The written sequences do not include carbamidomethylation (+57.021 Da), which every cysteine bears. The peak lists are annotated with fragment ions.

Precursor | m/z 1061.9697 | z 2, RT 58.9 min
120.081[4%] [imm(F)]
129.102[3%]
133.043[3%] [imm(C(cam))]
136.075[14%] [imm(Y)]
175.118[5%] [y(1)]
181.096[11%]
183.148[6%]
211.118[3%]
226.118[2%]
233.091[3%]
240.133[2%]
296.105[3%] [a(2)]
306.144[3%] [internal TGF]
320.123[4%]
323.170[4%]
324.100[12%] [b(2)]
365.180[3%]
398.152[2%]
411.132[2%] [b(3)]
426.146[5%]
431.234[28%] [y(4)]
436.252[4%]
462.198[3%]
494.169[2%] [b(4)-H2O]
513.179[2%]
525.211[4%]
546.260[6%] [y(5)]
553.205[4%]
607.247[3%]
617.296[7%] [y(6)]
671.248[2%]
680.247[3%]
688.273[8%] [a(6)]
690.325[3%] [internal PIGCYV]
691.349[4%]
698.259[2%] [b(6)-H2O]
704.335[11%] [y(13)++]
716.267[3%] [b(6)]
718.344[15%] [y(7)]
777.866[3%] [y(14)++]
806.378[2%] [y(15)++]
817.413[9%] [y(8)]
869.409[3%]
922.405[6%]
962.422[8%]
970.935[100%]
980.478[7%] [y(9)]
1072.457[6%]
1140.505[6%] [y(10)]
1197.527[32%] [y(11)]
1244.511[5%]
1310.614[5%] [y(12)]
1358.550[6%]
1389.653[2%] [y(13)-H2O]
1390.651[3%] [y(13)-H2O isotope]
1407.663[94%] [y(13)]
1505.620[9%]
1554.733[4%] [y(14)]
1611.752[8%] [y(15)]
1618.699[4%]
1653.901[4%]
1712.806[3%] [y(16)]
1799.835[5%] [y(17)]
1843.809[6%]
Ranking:
- YCSTGFPIGCYVTADGQAR, 99%
Elemental formula: C91H135N25O30S2
Bonds covered: 15 of 18

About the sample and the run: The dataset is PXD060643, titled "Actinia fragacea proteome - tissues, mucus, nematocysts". The sample was sourced from Actinia fragacea. The peptides come from proteins digested with trypsin. What were the spectra measured on? Q Exactive HF.